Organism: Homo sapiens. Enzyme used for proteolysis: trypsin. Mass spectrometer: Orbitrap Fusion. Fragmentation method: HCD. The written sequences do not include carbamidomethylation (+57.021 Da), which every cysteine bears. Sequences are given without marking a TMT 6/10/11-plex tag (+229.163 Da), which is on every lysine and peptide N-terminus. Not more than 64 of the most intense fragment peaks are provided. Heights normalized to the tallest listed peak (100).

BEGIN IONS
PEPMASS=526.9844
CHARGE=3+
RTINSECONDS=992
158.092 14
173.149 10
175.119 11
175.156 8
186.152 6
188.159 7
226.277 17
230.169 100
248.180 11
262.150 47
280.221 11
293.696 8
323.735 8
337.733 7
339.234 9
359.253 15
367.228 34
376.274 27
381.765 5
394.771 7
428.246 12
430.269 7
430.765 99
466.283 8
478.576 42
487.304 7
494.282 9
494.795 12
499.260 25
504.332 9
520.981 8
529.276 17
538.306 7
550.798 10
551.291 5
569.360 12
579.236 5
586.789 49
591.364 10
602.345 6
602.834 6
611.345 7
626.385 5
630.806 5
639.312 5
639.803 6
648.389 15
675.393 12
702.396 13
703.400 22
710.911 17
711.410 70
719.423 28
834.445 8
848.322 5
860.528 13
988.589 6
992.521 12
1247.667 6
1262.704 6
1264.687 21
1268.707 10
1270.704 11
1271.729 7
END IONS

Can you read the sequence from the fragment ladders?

From precursor m/z 526.9844 and charge 3+, the neutral mass comes to 1577.931 Da.

The y ladder begins at 19.018 (water plus a proton) and is read from the C-terminus:
y1 376.274: +357.256 = K(+229.16)
y2 504.332: +128.058 = Q
y3 591.364: +87.032 = S
y4 648.389: +57.025 = G
y5 719.423: +71.034 = A
y6 834.445: +115.022 = D
y8 992.521: +158.076 = possibly A + S, or G + T (order not shown)
MH+ minus the last y ion: 586.42 = K(+229.16) with the terminal +229.16

Take a proton (1.007) as the start and read the b series from the N-terminus:
b? 860.528: +859.521 = an unassigned stretch
b? 988.589: +128.061 = possibly Q, or A + G (order not shown)
(MH+ - H2O) less the final b ion: 572.34 = an unassigned stretch

Putting the steps together: K[158.076 Da]DAGSQK. This is not a full sequence.

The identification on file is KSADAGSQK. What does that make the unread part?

SA weighs 158.069, for the gap of 158.076.
The whole peptide comes to 1577.935 Da, against 1577.931 measured.

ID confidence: confident
Peaks accounted for: 230.169 cleaved tag, 337.733 b2^2, 359.253 y1-17, 376.274 y1, 430.765 b4^2, 466.283 b5^2, 487.304 y2-17, 494.795 b6^2, 504.332 y2, 520.981 parent-18^3, 538.306 b7^2, 591.364 y3, 602.345 b8^2, 648.389 y4, 702.396 y5-17, 719.423 y5, 834.445 y6, 860.528 b4, 988.589 b6, 992.521 y8